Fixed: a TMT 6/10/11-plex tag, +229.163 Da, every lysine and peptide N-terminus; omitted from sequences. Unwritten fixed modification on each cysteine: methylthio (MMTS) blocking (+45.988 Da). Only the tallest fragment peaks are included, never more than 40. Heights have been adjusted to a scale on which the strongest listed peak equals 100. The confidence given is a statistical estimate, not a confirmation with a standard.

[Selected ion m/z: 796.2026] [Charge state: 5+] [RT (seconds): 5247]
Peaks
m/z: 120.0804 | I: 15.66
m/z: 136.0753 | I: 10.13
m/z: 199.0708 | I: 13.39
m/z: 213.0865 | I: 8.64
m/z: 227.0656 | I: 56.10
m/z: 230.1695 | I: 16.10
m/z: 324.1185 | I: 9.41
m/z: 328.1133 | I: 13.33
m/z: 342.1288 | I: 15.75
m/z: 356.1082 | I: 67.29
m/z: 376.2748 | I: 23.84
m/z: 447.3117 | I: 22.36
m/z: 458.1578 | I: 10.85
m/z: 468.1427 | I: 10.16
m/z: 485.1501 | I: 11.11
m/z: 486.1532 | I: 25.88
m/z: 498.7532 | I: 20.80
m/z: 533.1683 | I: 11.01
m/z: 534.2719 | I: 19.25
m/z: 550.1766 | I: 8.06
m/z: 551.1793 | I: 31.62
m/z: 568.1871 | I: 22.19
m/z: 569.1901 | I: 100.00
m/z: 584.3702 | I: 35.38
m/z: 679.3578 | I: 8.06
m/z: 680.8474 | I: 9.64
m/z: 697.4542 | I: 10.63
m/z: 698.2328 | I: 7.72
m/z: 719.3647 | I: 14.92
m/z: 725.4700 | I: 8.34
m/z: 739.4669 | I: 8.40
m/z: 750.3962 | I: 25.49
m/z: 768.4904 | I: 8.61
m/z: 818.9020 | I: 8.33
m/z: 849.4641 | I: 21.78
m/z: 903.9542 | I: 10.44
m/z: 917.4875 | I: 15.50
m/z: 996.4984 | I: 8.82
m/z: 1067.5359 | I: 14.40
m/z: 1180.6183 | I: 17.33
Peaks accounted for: 376.2748 y1 +K, 447.3117 y2 +A, 584.3702 y3 +H, 697.4542 y4 +I, 768.4904 y5 +A, 917.4875 y6 +C, 680.8474 y10^2, 818.9020 y12^2 +FE, 903.9542 y14^2 +GL, 679.3578 b4, 750.3962 b5 +A, 849.4641 b6 +V, 996.4984 b7 +M[+15.9949], 1067.5359 b8 +A, 1180.6183 b9 +L, 120.0804 F immonium, 136.0753 Y immonium, 230.1695 intact tag
Best hit: FQSSAVM[+15.9949]ALQEASEAYLVGLFEDTNLCAIHAK, 90%
Modified residues: oxidation on M7; Precursor mass error: -1.5 ppm; Backbone bonds with an ion: 15 of 31; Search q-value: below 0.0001; Observed mass: 3975.977 Da; Order taken from the database: F1-S4, Q10-V18, G19-L20, F21-E22, D23-L26

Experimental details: The sample was taken from Mus musculus. Sample conditions: strain: C57BL/6J; material: quadriceps muscle; extract: TiO2 phosphopeptide enrichment (acetyl-lysine flow-through); sex: female; mixed groups: young, aged, aged + Corylin, pooled reference. Proteins were digested with trypsin. Measurements were performed with Orbitrap Fusion Lumos as the instrument.